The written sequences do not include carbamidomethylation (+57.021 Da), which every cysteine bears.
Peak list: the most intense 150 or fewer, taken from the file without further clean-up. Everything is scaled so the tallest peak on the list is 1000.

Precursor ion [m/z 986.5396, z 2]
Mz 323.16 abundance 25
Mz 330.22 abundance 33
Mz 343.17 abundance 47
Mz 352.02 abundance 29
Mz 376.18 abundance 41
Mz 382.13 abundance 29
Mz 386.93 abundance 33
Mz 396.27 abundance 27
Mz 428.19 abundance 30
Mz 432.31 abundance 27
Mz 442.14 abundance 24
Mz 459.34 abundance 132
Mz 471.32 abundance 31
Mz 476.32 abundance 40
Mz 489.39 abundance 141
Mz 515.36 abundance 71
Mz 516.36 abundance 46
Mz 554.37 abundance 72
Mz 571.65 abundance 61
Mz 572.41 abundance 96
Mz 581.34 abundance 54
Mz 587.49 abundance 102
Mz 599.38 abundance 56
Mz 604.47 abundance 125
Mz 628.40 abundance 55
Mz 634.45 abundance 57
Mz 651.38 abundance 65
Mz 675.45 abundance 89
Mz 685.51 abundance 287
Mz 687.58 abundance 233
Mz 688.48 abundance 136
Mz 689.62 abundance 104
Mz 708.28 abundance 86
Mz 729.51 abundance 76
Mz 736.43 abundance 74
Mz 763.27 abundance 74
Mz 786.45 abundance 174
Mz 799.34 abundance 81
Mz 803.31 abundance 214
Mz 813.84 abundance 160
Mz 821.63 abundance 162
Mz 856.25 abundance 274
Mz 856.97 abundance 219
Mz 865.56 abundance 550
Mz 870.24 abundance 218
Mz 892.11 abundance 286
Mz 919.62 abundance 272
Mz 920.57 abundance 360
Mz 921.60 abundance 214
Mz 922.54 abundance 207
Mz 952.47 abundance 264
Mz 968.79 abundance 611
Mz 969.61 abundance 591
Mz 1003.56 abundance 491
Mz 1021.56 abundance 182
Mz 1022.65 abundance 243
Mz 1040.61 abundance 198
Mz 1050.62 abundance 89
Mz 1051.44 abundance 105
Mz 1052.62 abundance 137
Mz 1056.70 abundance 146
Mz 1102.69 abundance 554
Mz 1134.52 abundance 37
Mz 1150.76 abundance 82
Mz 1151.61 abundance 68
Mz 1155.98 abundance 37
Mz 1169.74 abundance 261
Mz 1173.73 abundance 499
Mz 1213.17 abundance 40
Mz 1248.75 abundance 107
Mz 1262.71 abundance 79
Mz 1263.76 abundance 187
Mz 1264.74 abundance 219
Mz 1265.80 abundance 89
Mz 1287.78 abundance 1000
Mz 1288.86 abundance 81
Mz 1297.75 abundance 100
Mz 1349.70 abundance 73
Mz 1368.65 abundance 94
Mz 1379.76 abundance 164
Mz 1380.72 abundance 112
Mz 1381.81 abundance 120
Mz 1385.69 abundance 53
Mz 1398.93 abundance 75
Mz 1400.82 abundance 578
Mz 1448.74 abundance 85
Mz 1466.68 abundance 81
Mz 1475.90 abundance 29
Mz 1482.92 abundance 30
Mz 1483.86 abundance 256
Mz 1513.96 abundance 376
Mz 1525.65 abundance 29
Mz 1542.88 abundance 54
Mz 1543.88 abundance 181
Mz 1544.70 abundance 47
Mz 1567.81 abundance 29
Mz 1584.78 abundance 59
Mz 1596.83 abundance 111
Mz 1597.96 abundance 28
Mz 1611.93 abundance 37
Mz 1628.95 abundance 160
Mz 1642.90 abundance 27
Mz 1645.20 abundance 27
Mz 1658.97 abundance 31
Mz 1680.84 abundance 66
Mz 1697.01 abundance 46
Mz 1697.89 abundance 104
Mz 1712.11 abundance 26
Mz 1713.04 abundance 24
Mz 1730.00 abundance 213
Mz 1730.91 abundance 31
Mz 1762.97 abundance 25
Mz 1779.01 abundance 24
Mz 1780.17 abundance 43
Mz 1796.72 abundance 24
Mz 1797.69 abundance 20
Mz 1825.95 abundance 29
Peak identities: 459.34 b4, 471.32 y4-H2O, 489.39 y4, 554.37 b5-H2O, 572.41 b5, 587.49 y11++ or y5-NH3, 604.47 y5, 675.45 y6, 685.51 b6, 786.45 y7-NH3, 865.56 y16++, 920.57 y17-H2O++, 1003.56 y9, 1022.65 b10-H2O, 1040.61 b10, 1102.69 y10, 1169.74 b11, 1173.73 y11, 1287.78 y12, 1288.86 y12 13C, 1297.75 b12, 1368.65 b13, 1400.82 y13, 1483.86 b14, 1513.96 y14, 1596.83 b15, 1597.96 b15 13C, 1611.93 y15-NH3, 1628.95 y15, 1680.84 b16-NH3, 1697.89 b16, 1712.11 y16-H2O, 1730.00 y16, 1730.91 y16 13C, 1825.95 b17
Potential peptides: {"NKTDLINAVAEQADLTKK": "very strong"}
Modifications: none
Formula: C84H146N24O30
Calculated monoisotopic mass: 1971.0637 Da
Precursor error: +0.5 ppm
Explained intensity: 47%
Bonds covered: 16 of 17
From protein: DNA-binding protein HU (hup, Q99U17)
Protein positions: 2-19
Organism: Staphylococcus aureus
Stretches of unproven order: N1-K2

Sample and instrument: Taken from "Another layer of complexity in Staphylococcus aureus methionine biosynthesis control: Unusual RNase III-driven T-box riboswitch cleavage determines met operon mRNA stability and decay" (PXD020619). The material is from Staphylococcus aureus subsp. aureus str. Newman. Sample details: strain: Newman; material: cells; medium: chemically defined medium without methionine; treatment: methionine addition after methionine deprivation; dose: 10 mM methionine. Proteins were cut into peptides with trypsin. Fragment tolerance: 0.5 m/z.